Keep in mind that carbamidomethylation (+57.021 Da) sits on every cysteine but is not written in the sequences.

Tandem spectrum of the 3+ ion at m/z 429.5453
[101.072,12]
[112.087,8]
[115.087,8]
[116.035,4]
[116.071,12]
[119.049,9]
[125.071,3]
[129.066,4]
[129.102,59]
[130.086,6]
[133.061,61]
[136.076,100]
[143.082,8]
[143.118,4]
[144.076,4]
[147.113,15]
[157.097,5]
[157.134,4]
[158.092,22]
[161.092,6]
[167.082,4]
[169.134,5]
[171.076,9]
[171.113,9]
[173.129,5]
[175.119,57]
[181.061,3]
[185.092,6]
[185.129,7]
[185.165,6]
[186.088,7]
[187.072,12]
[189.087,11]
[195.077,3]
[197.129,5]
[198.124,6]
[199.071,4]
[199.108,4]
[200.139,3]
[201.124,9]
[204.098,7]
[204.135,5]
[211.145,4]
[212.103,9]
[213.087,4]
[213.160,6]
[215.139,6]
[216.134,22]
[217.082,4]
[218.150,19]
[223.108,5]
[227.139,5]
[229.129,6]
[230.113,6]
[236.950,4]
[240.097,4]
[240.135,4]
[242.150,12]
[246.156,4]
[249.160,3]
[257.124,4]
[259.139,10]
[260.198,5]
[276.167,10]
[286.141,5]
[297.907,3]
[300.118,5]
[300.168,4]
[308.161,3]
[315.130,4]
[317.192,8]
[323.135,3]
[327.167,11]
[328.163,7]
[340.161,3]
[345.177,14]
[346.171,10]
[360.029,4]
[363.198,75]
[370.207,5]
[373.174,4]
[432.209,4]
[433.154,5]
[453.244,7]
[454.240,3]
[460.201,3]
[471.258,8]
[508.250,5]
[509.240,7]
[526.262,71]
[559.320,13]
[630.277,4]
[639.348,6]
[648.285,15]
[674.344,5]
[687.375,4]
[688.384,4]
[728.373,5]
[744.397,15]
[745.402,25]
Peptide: SKESTDIYSTR
Certainty: very high
Also possible: none
PTMs: none | Calculated mass: 1285.6150 Da | Bonds covered: 8 of 10 | Source protein: Probable 26S proteasome non-ATPase regulatory subunit 3 (Rpn3, P25161) | Residues: 421-431 | Measured neutral mass: 1285.614 Da
Marked peaks: immonium R-17 at 112.087 | immonium Y at 136.076 | y1-17 at 158.092 | internal ST-28 at 161.092 | internal ST-18 at 171.076 | y1 at 175.119 | internal ST at 189.087 | b2-18 at 198.124 | internal ES-18 at 199.071 | b2-17 at 199.108 | b2 at 216.134 | internal ES at 217.082 | y2-17 at 259.139 | y2 at 276.167 | b3-18 at 327.167 | b3 at 345.177 | y3-17 at 346.171 | y3 at 363.198 | b4 at 432.209 | internal ESTD at 433.154 | y4-18 at 508.250 | y4-17 at 509.240 | y4 at 526.262 | b6-18 at 630.277 | y5 at 639.348 | b6 at 648.285

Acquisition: Origin (species): Drosophila melanogaster. Conditions of this sample: extract: affinity pull-down. Digestion was done with trypsin. Spectra were recorded on Q Exactive using HCD fragmentation.